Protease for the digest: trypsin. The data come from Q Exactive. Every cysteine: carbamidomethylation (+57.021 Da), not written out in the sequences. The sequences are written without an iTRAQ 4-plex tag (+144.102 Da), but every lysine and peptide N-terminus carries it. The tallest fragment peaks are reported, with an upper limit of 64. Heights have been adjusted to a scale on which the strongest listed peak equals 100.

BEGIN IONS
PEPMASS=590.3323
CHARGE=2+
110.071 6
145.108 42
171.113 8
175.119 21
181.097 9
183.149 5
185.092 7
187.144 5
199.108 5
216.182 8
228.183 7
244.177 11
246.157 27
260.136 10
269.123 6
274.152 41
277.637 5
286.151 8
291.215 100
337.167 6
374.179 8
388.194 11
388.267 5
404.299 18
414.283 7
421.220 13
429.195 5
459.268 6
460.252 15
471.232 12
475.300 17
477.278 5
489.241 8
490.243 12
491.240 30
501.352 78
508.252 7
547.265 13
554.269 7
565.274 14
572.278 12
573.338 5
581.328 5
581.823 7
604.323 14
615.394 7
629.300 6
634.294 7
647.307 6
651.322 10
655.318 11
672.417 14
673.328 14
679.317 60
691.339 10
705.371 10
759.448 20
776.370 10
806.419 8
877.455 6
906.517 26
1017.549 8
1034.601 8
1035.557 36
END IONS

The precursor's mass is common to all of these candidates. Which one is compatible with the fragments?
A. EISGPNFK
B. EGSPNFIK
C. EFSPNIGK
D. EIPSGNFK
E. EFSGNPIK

E, peptide EFSGNPIK. Number of matched b and y ions: 3 for A, 6 for B, 7 for C, 3 for D and 13 for E.

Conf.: near certain
Peak annotations: [(291.215, "y1"), (501.352, "y3"), (679.317, "b5"), (145.108, "intact tag"), (274.152, "b1"), (246.157, "a1"), (906.517, "y7"), (759.448, "y6"), (404.299, "y2"), (672.417, "y5"), (565.274, "b4"), (421.220, "b2"), (547.265, "b4-H2O"), (490.243, "b3-H2O"), (776.370, "b6"), (651.322, "a5"), (615.394, "y4"), (581.823, "parent-NH3^2"), (508.252, "b3"), (269.123, "int GNP"), (581.328, "parent-H2O^2")]